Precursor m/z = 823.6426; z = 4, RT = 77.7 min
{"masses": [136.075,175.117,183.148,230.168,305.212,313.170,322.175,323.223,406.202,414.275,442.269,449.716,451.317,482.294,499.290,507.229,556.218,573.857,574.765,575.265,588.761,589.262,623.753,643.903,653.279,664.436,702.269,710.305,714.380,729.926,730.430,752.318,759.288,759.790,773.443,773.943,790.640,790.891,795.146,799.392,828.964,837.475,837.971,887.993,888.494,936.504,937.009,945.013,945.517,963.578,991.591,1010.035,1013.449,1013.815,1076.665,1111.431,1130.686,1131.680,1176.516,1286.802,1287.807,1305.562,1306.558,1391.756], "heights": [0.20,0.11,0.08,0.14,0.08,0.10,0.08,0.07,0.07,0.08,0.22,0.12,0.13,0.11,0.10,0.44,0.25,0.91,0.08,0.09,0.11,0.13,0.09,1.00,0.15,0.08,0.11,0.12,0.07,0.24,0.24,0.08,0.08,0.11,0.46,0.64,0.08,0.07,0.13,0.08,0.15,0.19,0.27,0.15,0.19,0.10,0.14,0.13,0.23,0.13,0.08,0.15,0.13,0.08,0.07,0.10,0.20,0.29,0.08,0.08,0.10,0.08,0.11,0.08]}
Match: [TMTpro]-HGS[Phospho]GADSDYENTQSGDPLLGLEGK[TMTpro]R - 0.75; alternatively [TMTpro]-HGSGADS[Phospho]DYENTQSGDPLLGLEGK[TMTpro]R - 0.25
Identified fragments for the first candidate: y9++ = 643.903, y12++ isotope = 773.943, y12++ = 773.443, b8-H3PO4++ = 507.229, y13++ isotope = 837.971, b8++ = 556.218, y11++ isotope = 730.430, y11++ = 729.926, y15++ isotope = 945.517, b1 = 442.269, immonium Y = 136.075, y13++ = 837.475, y14++ isotope = 888.494, y13-NH3++ = 828.964, y14++ = 887.993, b10-H3PO4++ = 653.279, y15-NH3++ isotope = 937.009, y15++ = 945.013, b8-H3PO4 = 1013.449, y6 = 963.578, b9-H3PO4++ isotope = 589.262, b7-H3PO4++ = 449.716, b11-H3PO4++ = 710.305, b9-H3PO4++ = 588.761, b10++ = 702.269, y6++ = 482.294, y1 = 175.117, b11++ isotope = 759.790, b10-H3PO4 isotope = 1306.558, y9 isotope = 1287.807, y15-NH3++ = 936.504, b4-H3PO4++ = 313.170, b8 = 1111.431, b2 = 499.290, cleaved tag = 305.212, b11++ = 759.288, a1 = 414.275, y9 = 1286.802, b9-H3PO4 = 1176.516, b10-H3PO4 = 1305.562, y3 = 664.436, b6-H3PO4++ = 406.202, y7 = 1076.665

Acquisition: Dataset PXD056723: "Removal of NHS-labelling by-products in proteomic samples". Species in the dataset: Homo sapiens and Bos taurus. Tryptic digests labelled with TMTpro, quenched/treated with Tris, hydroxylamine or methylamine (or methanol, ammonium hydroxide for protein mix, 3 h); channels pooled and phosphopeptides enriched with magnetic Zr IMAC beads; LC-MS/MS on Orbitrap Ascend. Experimental condition: strain: Expi293; material: cell line tryptic peptides; treatment: pooled quench conditions; extract: phosphopeptide enriched (Zr IMAC); pooled channels: Tris, hydroxylamine, methylamine quench. The enzyme used for digestion was trypsin. Acquisition details: instrument Orbitrap Ascend, fragmentation HCD.